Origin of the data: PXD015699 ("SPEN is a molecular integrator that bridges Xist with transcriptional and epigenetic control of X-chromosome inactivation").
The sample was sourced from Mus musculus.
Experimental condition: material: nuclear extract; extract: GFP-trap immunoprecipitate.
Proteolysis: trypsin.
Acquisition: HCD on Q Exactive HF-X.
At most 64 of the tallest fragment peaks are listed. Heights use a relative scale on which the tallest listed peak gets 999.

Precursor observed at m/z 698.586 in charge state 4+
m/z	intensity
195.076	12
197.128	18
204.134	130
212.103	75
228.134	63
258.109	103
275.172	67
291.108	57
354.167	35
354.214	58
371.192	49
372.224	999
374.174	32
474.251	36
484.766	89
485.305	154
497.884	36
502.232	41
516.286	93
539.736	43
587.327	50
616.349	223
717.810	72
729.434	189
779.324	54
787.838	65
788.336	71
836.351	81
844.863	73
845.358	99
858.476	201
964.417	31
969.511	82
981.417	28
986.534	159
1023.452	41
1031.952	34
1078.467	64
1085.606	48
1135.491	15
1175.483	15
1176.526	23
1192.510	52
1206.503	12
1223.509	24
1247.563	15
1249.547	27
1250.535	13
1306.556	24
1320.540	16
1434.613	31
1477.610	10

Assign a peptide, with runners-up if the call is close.
GGPPGQFHDNANGGQNGTVQEIMIPAGK (confidence 99%)

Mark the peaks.
204.134 y2 +GK; 275.172 y3 +A; 372.224 y4 +P; 485.305 y5 +I; 616.349 y6 +M; 729.434 y7 +I; 858.476 y8 +E; 986.534 y9 +Q; 1085.606 y10 +V; 212.103 b3 +GGP; 1078.467 b11; 539.736 b11^2; 1192.510 b12 +N; 1306.556 b14 +GG; 1434.613 b15 +Q; 717.810 b15^2; 1031.952 b21^2; 354.214 y4-18; 969.511 y9-17; 484.766 y9-18^2; 1175.483 b12-17; 844.863 b18-18^2; 845.358 b18-17^2; 228.134 internal VQ; 258.109 internal QE; 371.192 internal QEI; 374.174 internal EIM; 502.232 internal QEIM

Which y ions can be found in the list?
y2, y3, y4, y5, y6, y7, y8, y9 and y10.

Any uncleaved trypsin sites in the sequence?
Zero.

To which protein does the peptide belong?
Far upstream element-binding protein 2 (Khsrp, Q3U0V1), residues 218 to 245.

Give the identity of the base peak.
Identity of m/z 372.224: y4 - the last 4 residues (PAGK), charge 1+.